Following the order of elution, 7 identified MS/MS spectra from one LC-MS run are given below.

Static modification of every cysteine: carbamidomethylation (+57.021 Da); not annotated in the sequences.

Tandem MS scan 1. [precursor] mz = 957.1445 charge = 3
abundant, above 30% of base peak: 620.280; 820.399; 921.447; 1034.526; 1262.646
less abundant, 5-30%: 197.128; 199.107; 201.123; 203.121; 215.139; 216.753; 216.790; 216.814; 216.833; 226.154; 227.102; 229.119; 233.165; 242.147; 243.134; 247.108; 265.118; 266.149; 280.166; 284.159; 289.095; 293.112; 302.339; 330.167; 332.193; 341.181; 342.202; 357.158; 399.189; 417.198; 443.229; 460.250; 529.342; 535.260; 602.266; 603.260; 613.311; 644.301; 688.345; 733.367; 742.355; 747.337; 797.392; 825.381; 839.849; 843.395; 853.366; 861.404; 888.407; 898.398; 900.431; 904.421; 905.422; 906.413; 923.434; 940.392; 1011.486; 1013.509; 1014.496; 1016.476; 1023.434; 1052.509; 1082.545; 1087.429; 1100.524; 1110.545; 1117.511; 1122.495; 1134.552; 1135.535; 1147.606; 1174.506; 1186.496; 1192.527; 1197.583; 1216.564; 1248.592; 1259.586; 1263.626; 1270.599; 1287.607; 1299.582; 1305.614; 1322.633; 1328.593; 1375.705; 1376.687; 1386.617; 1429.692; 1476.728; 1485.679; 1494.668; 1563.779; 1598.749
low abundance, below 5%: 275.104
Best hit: EYPKNCLETGISTIDILTSICQGQK with an M+1 precursor (secure)
Elemental formula: C122H202N32O43S2 | Share of listed intensity explained: 56% | Neutral mass: 2868.412 Da (M+1 peak)
Fragment annotation: 332.19 = y3 | 460.25 = y4 | 620.28 = y5 | 733.37 = y6 | 820.40 = y7 | 921.45 = y8 | 1034.53 = y9 | 1147.61 = y10 | 1262.65 = y11 | 1375.71 = y12 | 1563.78 = y14 | 293.11 = b2 | 905.42 = b7 | 1192.53 = b10 | 1305.61 = b11 | 747.34 = b13++ | 861.40 = b15++ | 443.23 = y4-NH3 | 603.26 = y5-NH3 | 904.42 = y8-NH3 | 1110.55 = y20-NH3++ | 275.10 = b2-H2O | 888.41 = b7-NH3 | 1117.51 = b9-H2O | 1174.51 = b10-H2O | 1287.61 = b11-H2O | 644.30 = b11-H2O++ | 265.12 = a2 | 197.13 = internal-TI-H2O | 201.12 = internal-IS | 215.14 = internal-TI | 226.15 = internal-PK | 229.12 = internal-ID | 243.13 = internal-LE | 289.10 = internal-CQ | 330.17 = internal-TID | 342.20 = internal-IDI | 417.20 = internal-STID | 613.31 = internal-PKNCL | 742.36 = internal-PKNCLE

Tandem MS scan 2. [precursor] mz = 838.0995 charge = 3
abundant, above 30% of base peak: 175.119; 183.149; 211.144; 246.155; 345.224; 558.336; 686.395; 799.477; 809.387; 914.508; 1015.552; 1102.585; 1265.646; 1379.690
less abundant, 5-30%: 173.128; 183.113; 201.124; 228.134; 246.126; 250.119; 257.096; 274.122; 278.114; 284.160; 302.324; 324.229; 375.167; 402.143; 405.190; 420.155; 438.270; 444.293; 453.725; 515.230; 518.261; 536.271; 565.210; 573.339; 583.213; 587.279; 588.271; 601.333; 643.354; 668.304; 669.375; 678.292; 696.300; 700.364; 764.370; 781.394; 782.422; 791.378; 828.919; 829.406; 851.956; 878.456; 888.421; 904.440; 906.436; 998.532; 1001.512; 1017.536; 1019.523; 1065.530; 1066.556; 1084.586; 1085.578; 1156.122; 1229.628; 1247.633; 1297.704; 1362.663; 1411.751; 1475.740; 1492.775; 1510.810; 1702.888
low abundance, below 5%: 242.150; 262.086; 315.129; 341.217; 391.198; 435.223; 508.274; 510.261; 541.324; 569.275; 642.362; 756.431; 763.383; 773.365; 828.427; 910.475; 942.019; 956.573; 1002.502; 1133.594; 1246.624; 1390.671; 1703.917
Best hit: ICTGTYLPIINYSTDLQNVVAR with an M+1 precursor (secure)
Elemental formula: C111H179N29O35S | Share of listed intensity explained: 73% | Neutral mass: 2511.277 Da (M+1 peak)
Fragment annotation: 175.12 = y1 | 246.16 = y2 | 345.22 = y3 | 444.29 = y4 | 558.34 = y5 | 686.40 = y6 | 799.48 = y7 | 914.51 = y8 | 1015.55 = y9 | 1102.59 = y10 | 1265.65 = y11 | 1379.69 = y12 | 1492.78 = y13 | 851.96 = y15++ | 274.12 = b2 | 375.17 = b3 | 696.30 = b6 | 809.39 = b7 | 906.44 = b8 | 1019.52 = b9 | 669.38 = y6-NH3 | 998.53 = y9-NH3 | 1247.63 = y11-H2O | 1362.66 = y12-NH3 | 1475.74 = y13-NH3 | 515.23 = b5-H2O | 678.29 = b6-H2O | 791.38 = b7-H2O | 888.42 = b8-H2O | 1001.51 = b9-H2O | 1229.63 = b11-NH3 | 246.13 = a2 | 668.30 = a6 | 781.39 = a7 | 183.15 = internal-LP-CO | 211.14 = internal-LP | 228.13 = internal-IN | 242.15 = internal-LQ | 250.12 = internal-NY-CO | 262.09 = internal-CT | 278.11 = internal-NY | 324.23 = internal-LPI | 341.22 = internal-IIN | 391.20 = internal-INY | 420.16 = internal-CTGT | 435.22 = internal-GTYL | 438.27 = internal-PIIN | 601.33 = internal-PIINY

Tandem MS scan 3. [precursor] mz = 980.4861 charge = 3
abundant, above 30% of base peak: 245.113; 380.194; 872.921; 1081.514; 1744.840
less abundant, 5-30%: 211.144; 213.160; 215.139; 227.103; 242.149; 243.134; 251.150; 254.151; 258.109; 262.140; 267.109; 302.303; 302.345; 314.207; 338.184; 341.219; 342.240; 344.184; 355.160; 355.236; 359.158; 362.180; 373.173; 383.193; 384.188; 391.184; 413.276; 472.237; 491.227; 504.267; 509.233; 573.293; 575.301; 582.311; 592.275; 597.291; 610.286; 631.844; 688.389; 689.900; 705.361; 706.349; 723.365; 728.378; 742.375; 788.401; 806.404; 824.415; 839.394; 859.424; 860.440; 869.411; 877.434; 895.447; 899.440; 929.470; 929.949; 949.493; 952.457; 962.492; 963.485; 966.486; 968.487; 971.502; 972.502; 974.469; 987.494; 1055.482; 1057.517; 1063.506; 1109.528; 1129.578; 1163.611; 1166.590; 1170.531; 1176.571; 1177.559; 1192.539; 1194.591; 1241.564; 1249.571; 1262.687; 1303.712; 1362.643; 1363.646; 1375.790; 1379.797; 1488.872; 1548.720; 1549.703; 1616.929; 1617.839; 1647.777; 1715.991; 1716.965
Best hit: ELHETLTAADIPVGELGHWYMALEDK with an M+1 precursor (secure)
Elemental formula: C132H200N32O42S | Share of listed intensity explained: 61% | Neutral mass: 2938.436 Da (M+1 peak)
Fragment annotation: 262.14 = y2 | 391.18 = y3 | 504.27 = y4 | 575.30 = y5 | 706.35 = y6 | 869.41 = y7 | 1055.48 = y8 | 1192.54 = y9 | 1249.57 = y10 | 1362.64 = y11 | 1548.72 = y13 | 1647.78 = y14 | 1744.84 = y15 | 872.92 = y15++ | 929.47 = y16++ | 899.44 = y24+++ | 243.13 = b2 | 380.19 = b3 | 509.23 = b4 | 610.29 = b5 | 723.37 = b6 | 362.18 = b6++ | 824.42 = b7 | 895.45 = b8 | 966.49 = b9 | 1081.51 = b10 | 1194.59 = b11 | 245.11 = y2-NH3 | 373.17 = y3-H2O | 491.23 = b4-H2O | 592.28 = b5-H2O | 705.36 = b6-H2O | 806.40 = b7-H2O | 877.43 = b8-H2O | 1063.51 = b10-H2O | 1176.57 = b11-H2O | 215.14 = a2 | 974.47 = precursor-NH3+++ | 211.14 = internal-IP | 251.15 = internal-LH | 254.15 = internal-PVG | 258.11 = internal-AAD | 267.11 = internal-HE | 344.18 = internal-ETL | 359.16 = internal-TAAD | 383.19 = internal-PVGE | 1363.65 = y11 13C

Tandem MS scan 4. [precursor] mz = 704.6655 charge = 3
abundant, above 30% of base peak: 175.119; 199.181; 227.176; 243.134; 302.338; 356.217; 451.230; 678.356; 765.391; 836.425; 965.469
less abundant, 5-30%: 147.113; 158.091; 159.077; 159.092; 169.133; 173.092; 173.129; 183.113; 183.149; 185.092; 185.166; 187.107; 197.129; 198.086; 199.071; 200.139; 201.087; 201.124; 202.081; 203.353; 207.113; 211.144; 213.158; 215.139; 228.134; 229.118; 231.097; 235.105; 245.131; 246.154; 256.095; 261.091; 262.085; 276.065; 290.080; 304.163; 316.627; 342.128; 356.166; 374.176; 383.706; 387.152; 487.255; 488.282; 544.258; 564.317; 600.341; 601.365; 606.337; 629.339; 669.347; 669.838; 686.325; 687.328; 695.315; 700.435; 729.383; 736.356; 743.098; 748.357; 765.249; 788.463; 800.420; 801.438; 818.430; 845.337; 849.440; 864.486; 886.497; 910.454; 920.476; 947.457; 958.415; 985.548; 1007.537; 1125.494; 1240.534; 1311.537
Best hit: ILEMLEAADCEASNLFER with an M+1 precursor (secure)
Elemental formula: C89H143N23O32S2 | Share of listed intensity explained: 58% | Neutral mass: 2110.975 Da (M+1 peak)
Fragment annotation: 175.12 = y1 | 304.16 = y2 | 451.23 = y3 | 564.32 = y4 | 678.36 = y5 | 765.39 = y6 | 836.43 = y7 | 965.47 = y8 | 1125.49 = y9 | 1240.53 = y10 | 227.18 = b2 | 356.22 = b3 | 487.26 = b4 | 600.34 = b5 | 729.38 = b6 | 800.42 = b7 | 158.09 = y1-NH3 | 748.36 = y6-NH3 | 818.43 = y7-H2O | 947.46 = y8-H2O | 199.18 = a2 | 159.08 = internal-AS | 173.09 = internal-EA-CO | 200.14 = internal-NL-CO | 201.09 = internal-EA | 202.08 = internal-SN | 215.14 = internal-LE-CO | 228.13 = internal-NL | 243.13 = internal-LE | 245.13 = internal-ML | 261.09 = internal-EM | 262.09 = internal-CE-CO | 276.07 = internal-DC | 290.08 = internal-CE | 356.17 = internal-LEM-H2O | 374.18 = internal-LEM | 387.15 = internal-EAAD

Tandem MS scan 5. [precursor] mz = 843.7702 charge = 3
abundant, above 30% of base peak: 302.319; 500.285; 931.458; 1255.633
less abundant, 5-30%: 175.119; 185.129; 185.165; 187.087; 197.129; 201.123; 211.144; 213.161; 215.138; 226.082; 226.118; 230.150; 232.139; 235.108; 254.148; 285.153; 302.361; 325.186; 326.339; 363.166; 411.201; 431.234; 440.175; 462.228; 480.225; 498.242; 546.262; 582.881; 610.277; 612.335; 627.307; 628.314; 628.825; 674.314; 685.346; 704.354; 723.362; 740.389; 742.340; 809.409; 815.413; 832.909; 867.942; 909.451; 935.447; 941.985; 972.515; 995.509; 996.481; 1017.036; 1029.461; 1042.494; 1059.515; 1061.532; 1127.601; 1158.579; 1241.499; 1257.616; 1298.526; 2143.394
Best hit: QNDVVALWSFLPVQSGLQDAQGR with an M+1 precursor (secure)
Elemental formula: C112H174N32O35 | Share of listed intensity explained: 45% | Neutral mass: 2528.289 Da (M+1 peak)
Fragment annotation: 175.12 = y1 | 232.14 = y2 | 431.23 = y4 | 546.26 = y5 | 674.31 = y6 | 931.46 = y9 | 1059.52 = y10 | 1158.58 = y11 | 1255.63 = y12 | 628.31 = y12++ | 627.31 = b6 | 740.39 = b7 | 1042.49 = y10-NH3 | 226.08 = b2-NH3 | 440.18 = b4-NH3 | 610.28 = b6-NH3 | 723.36 = b7-NH3 | 909.45 = b8-NH3 | 996.48 = b9-NH3 | 185.13 = internal-AL | 197.13 = internal-PV | 211.14 = internal-LP | 235.11 = internal-SF | 325.19 = internal-PVQ

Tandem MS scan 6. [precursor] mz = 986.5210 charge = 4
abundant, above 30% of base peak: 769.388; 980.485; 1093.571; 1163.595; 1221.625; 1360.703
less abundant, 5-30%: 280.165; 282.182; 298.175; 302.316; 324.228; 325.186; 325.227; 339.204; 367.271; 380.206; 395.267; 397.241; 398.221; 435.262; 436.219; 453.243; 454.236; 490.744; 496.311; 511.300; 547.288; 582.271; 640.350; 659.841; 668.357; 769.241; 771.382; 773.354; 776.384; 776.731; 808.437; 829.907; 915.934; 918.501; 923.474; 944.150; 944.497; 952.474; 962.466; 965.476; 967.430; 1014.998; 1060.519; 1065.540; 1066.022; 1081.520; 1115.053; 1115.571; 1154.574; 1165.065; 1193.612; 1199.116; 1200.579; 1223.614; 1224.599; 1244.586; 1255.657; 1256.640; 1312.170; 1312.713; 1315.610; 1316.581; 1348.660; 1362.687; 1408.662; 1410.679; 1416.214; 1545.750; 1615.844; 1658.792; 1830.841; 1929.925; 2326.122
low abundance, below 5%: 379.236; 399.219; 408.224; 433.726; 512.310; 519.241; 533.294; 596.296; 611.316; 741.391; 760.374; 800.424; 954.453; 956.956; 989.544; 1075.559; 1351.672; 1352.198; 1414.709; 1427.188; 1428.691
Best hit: HIFIEEPNIQPILAPVTVVGDIHGQYHDLIEMFR with an M+2 precursor (secure)
Elemental formula: C182H278N46O50S | Share of listed intensity explained: 75% | Neutral mass: 3942.055 Da (M+2 peak)
Fragment annotation: 582.27 = y4 | 808.44 = y6 | 923.47 = y7 | 1060.52 = y8 | 1351.67 = y10 | 1408.66 = y11 | 1545.75 = y12 | 773.35 = y12++ | 1658.79 = y13 | 829.91 = y13++ | 1830.84 = y15 | 915.93 = y15++ | 1929.93 = y16 | 965.48 = y16++ | 1015.00 = y17++ | 1065.54 = y18++ | 1115.05 = y19++ | 2326.12 = y20 | 1163.60 = y20++ | 1199.12 = y21++ | 1255.66 = y22++ | 1312.17 = y23++ | 1360.70 = y24++ | 398.22 = b3 | 511.30 = b4 | 640.35 = b5 | 769.39 = b6 | 433.73 = b7++ | 980.49 = b8 | 490.74 = b8++ | 1093.57 = b9 | 547.29 = b9++ | 1221.63 = b10 | 611.32 = b10++ | 659.84 = b11++ | 956.96 = y16-NH3++ | 1154.57 = y20-H2O++ | 1352.20 = y24-NH3++ | 1416.21 = y25-NH3++ | 380.21 = b3-H2O | 962.47 = b8-H2O | 1075.56 = b9-H2O | 1414.71 = b12-NH3 | 741.39 = a6 | 280.17 = internal-PVT-H2O | 282.18 = internal-LAP | 298.18 = internal-PVT | 324.23 = internal-PIL | 325.19 = internal-PNI | 339.20 = internal-IQP | 395.27 = internal-PILA | 397.24 = internal-PVTV | 453.24 = internal-PNIQ | 496.31 = internal-PVTVV | 519.24 = internal-FIEE

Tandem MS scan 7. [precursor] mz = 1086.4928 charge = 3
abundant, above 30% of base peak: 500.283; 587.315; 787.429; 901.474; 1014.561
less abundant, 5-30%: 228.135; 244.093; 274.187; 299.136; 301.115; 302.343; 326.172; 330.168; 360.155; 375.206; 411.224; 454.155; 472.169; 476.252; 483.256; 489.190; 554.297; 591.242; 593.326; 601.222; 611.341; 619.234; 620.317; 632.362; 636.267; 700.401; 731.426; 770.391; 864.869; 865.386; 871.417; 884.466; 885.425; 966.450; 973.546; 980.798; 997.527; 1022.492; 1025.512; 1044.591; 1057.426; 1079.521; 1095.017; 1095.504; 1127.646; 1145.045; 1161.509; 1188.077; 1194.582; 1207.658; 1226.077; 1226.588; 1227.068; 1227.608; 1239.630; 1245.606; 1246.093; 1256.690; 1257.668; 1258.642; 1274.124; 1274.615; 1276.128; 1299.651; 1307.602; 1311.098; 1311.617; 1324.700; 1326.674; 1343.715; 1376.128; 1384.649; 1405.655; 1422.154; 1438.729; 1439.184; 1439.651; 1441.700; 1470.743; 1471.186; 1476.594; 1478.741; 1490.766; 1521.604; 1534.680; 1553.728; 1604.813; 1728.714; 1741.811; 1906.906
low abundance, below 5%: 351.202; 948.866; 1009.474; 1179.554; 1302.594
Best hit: STGNEFMDSMLHGNMNFSELLNSLSPEVR with an M+1 precursor (secure)
Elemental formula: C137H214N38O48S3 | Share of listed intensity explained: 54% | Neutral mass: 3256.457 Da (M+1 peak)
Fragment annotation: 274.19 = y2 | 500.28 = y4 | 587.32 = y5 | 700.40 = y6 | 787.43 = y7 | 901.47 = y8 | 1014.56 = y9 | 1127.65 = y10 | 1256.69 = y11 | 1343.72 = y12 | 1490.77 = y13 | 1604.81 = y14 | 1906.91 = y17 | 1022.49 = y18++ | 1188.08 = y21++ | 1245.61 = y22++ | 1311.10 = y23++ | 1384.65 = y24++ | 1534.68 = y27++ | 360.16 = b4 | 489.19 = b5 | 636.27 = b6 | 1521.60 = b14 | 483.26 = y4-NH3 | 770.39 = y7-NH3 | 997.53 = y9-NH3 | 1326.67 = y12-NH3 | 1179.55 = y21-NH3++ | 1302.59 = y23-NH3++ | 1376.13 = y24-NH3++ | 472.17 = b5-NH3 | 619.23 = b6-NH3 | 948.87 = b17-NH3++ | 228.14 = internal-LN | 244.09 = internal-NE | 301.12 = internal-GNE | 326.17 = internal-PEV | 330.17 = internal-SEL

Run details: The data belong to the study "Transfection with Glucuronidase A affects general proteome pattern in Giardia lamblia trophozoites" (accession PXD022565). The sample analysed here came from Giardia duodenalis assemblage B. The sample: strain: WBC6; material: trophozoites; genotype: wild type (untransfected); medium: modified TYI-S-33. Protein digestion was performed with trypsin. For these measurements the instrument was Q Exactive HF and fragmentation was done by HCD.